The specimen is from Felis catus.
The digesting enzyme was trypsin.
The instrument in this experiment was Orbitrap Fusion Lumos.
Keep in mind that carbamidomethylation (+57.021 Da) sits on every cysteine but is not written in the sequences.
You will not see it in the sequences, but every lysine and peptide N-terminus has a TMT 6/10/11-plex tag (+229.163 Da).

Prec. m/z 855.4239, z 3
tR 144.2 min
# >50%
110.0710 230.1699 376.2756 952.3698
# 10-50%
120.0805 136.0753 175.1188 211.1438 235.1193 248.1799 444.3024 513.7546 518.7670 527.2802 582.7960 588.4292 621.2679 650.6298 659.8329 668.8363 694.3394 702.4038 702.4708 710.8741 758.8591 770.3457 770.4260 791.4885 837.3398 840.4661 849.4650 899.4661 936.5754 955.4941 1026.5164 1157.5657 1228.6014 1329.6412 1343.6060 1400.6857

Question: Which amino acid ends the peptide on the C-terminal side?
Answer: Arginine, written R.

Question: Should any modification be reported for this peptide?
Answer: Modifications to report: none.

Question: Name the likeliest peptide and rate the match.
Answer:
* TIPNDEHQATAMADIIEYFR (0.99)

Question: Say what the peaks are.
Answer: Imm-H = 110.0710, Imm-F = 120.0805, Imm-Y = 136.0753, y1 = 175.1188, internal-IP = 211.1438, intact tag = 230.1699, b2 = 444.3024, b7^2 = 518.7670, b8^2 = 582.7960, b10-H2O^2 = 659.8329, b10^2 = 668.8363, b5 = 770.4260, y6 = 840.4661, b6 = 899.4661, y7 = 955.4941, y8 = 1026.5164, y9 = 1157.5657, y10 = 1228.6014, y11 = 1329.6412, y12 = 1400.6857

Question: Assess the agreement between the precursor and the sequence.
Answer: The m/z calculates to 855.4266, so the error is -3.2 ppm.

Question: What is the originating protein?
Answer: Extracellular calcium-sensing receptor (CASR, A0ABI7YY68), residues 186 to 205 (shared; other genes: 1).

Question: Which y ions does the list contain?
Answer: y1, y6, y7, y8, y9, y10, y11 and y12.

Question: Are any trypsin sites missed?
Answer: Zero missed sites.